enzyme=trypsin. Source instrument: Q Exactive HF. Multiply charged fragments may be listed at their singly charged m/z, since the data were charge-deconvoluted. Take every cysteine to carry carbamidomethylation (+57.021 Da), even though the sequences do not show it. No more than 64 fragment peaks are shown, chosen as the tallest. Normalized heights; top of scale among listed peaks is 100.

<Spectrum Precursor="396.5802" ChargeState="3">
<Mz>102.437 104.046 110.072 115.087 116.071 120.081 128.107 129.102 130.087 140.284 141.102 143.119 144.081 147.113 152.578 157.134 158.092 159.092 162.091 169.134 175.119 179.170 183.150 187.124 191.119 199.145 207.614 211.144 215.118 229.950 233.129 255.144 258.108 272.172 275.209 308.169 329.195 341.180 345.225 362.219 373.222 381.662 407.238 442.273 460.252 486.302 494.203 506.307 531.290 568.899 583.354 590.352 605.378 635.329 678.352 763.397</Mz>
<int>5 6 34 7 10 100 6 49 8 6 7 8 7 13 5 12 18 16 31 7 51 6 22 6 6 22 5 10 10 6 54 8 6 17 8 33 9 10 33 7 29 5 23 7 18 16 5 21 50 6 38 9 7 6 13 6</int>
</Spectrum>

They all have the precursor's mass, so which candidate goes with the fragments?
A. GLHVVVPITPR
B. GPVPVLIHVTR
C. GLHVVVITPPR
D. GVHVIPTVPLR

Answer: A
b and y ions that find a matching peak: 9 for A, 1 for B, 7 for C and 2 for D.

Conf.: very high, 99%
Annotated peaks: 110.072 imm(H), 143.119 a2, 158.092 y1-NH3, 175.119 y1, 255.144 y2-NH3, 272.172 y2, 308.169 b3, 373.222 y3, 407.238 b4, 486.302 y4, 506.307 b5, 583.354 y5, 605.378 b6